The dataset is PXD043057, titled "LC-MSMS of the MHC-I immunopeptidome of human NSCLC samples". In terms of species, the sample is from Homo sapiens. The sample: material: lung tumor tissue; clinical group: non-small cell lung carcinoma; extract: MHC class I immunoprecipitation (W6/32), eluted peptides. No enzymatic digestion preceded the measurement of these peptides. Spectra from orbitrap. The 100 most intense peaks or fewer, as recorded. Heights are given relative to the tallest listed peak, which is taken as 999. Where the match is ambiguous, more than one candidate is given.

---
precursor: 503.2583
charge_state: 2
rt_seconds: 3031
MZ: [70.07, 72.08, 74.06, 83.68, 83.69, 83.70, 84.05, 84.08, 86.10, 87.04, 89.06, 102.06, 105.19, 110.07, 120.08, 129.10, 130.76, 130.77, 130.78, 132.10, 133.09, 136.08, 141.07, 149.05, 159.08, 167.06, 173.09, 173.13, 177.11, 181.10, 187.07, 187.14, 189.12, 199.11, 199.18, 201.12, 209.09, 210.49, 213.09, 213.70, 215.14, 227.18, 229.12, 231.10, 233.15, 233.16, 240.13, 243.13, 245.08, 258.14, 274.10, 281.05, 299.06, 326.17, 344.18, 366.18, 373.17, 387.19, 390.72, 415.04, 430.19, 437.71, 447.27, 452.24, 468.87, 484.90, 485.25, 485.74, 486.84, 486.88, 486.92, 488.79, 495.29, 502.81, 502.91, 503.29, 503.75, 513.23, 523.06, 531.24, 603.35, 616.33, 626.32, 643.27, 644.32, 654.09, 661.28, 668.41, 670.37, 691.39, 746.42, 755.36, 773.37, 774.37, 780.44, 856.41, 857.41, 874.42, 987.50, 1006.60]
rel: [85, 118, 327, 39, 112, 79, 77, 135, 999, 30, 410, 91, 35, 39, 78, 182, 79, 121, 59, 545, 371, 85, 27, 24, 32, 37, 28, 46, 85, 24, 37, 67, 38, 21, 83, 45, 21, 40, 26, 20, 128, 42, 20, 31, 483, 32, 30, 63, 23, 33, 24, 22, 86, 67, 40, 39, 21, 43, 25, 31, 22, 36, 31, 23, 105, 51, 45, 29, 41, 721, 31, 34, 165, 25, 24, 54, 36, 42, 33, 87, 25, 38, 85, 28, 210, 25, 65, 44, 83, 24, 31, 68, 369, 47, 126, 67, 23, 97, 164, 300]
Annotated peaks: 132.10 y1 | 233.15 y2 | 258.14 b2 | 373.17 b3 | 430.19 b4 | 531.24 b5 | 644.32 b6 | 773.37 b7 | 387.19 b7++ | 874.42 b8 | 437.71 b8++ | 215.14 y2-H2O | 344.18 y3-H2O | 240.13 b2-H2O | 513.23 b5-H2O | 626.32 b6-H2O | 755.36 b7-H2O | 856.41 b8-H2O | 616.33 a6 | 274.10 DGT internal | 74.06 T immonium | 84.05 E-H2O immonium | 84.08 K-NH3 immonium | 86.10 L/I immonium | 102.06 E immonium | 774.37 b7 M+1 | 857.41 b8-H2O M+1
Hits:
- KEDGTLETL, very strong, 99%
Chemical formula: C42H72N10O18 | Error: -0.6 ppm | Intensity explained: 43% | Backbone bonds with an ion: 7 of 8 | Taxon: Homo sapiens | Observed mass: 1004.502 Da | Order taken from the database: K1-E2